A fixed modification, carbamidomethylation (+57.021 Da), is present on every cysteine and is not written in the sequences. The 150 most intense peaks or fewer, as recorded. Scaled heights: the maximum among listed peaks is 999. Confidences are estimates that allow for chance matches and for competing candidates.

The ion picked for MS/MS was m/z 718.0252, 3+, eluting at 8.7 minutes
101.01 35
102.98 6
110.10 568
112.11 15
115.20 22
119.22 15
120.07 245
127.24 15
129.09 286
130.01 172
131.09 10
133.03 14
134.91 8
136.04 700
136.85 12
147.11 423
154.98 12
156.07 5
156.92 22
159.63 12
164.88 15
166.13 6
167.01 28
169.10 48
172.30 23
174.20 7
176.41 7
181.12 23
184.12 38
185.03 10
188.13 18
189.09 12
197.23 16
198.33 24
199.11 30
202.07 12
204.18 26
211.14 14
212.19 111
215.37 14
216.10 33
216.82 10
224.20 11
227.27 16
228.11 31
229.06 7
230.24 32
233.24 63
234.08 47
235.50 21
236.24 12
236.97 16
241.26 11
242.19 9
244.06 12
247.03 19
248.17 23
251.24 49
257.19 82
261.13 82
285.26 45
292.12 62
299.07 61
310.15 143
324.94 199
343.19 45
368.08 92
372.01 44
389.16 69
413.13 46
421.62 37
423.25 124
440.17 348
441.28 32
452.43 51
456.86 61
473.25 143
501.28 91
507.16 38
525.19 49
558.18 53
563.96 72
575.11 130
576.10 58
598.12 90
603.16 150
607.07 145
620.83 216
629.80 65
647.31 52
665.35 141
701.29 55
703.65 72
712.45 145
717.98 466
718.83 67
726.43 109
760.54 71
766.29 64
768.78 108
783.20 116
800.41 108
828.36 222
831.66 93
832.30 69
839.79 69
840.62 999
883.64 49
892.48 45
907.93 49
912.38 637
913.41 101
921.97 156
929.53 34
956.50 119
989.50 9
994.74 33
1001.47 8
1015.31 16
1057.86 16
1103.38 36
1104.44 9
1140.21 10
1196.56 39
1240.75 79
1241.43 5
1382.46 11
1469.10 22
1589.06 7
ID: NPRPVTYQFHPNLDYYK (high)
Modified residues: none; Formula: C101H142N26O27; Precursor mass error: -0.0 ppm; Cleavages seen: 13 of 16; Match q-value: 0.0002; Precursor neutral mass: 2151.054 Da; Order taken from the database: N1-P2, V5-T6, P11-N12
Ion assignments: 840.62 [b14++] | 136.04 [Imm-Y] | 912.38 [y7] | 110.10 [Imm-H] | 147.11 [y1] | 129.09 [y1-H2O] | 120.07 [Imm-F] | 828.36 [b7] | 620.83 [b10++] | 921.97 [b15++] | 310.15 [y2] | 473.25 [y3] | 665.35 [b6] | 956.50 [b8] | 783.20 [b13++] | 212.19 [b2] | 726.43 [b12++] | 800.41 [a7] | 913.41 [y7 isotope] | 831.66 [b14-H2O++] | 368.08 [b3] | 1240.75 [b10] | 233.24 [b4++] | 292.12 [y2-H2O] | 456.86 [y7++] | 701.29 [y5] | 647.31 [b6-H2O] | 525.19 [y8++] | 1196.56 [y9] | 184.12 [a2]

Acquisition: Proteins were subjected to digestion with trypsin. Instrument of acquisition: Orbitrap Fusion Lumos. Low-resolution MS/MS; allow 0.5 m/z on fragment masses.